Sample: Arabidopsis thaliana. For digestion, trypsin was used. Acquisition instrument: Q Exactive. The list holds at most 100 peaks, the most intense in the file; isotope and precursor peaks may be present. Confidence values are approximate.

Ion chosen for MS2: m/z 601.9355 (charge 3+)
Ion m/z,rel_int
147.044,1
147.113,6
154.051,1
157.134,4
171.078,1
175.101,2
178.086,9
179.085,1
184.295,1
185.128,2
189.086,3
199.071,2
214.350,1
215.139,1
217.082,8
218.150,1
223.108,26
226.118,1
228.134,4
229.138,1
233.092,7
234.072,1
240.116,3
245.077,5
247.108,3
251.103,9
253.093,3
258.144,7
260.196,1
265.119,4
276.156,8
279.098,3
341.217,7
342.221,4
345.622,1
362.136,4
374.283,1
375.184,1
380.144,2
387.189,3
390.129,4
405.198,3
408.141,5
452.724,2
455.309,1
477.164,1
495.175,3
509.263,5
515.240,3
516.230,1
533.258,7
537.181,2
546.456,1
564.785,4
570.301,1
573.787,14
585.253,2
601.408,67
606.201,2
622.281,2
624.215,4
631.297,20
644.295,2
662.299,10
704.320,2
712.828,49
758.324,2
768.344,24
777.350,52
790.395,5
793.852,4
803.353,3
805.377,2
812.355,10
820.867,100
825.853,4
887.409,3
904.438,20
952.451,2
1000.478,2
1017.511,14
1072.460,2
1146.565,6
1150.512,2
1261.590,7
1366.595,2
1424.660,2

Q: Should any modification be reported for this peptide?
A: No, there is none to report.

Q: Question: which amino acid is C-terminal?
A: K, that is, lysine.

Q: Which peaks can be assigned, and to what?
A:
| m/z | ion |
|---|---|
| 147.11 | y1 +K |
| 276.16 | y2 +E |
| 405.20 | y3 +E |
| 533.26 | y4 +Q |
| 662.30 | y5 +E |
| 790.40 | y6 +K |
| 904.44 | y7 +N |
| 452.72 | y7++ |
| 1017.51 | y8 +I |
| 509.26 | y8++ |
| 1146.57 | y9 +E |
| 573.79 | y9++ |
| 1261.59 | y10 +D |
| 631.30 | y10++ |
| 1424.66 | y11 +Y |
| 712.83 | y11++ |
| 777.35 | y12++ +E |
| 820.87 | y13++ +S |
| 251.10 | b2 +YS |
| 380.14 | b3 +E |
| 258.14 | y2-H2O |
| 387.19 | y3-H2O |
| 515.24 | y4-H2O |
| 516.23 | y4-NH3 |
| 644.30 | y5-H2O |
| 887.41 | y7-NH3 |
| 564.79 | y9-H2O++ |
| 704.32 | y11-NH3++ |
| 768.34 | y12-H2O++ |
| 812.36 | y13-NH3++ |
| 233.09 | b2-H2O |
| 362.14 | b3-H2O |
| 223.11 | a2 |
| 189.09 | int. SE-CO |
| 199.07 | int. SE-H2O |
| 217.08 | int. SE |
| 228.13 | int. IN |
| 245.08 | int. DE |
| 279.10 | int. YD |
| 390.13 | int. EYD-H2O |
| 408.14 | int. EYD |
| 495.18 | int. SEYD |
| 537.18 | int. EYDE |
| 229.14 | int. IN 13C |

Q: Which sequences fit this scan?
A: YSEYDEINKEQEEK
Estimated probability: 99%
Alternatives: nothing close

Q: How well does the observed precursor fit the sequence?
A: The computed m/z is 601.9355; the error is therefore 0.0 ppm.

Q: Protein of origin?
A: (thale cress) hypothetical protein (AN1_LOCUS13431, A0A654F8X5), residues 20 to 33 (not unique: other genes encoding it, 1).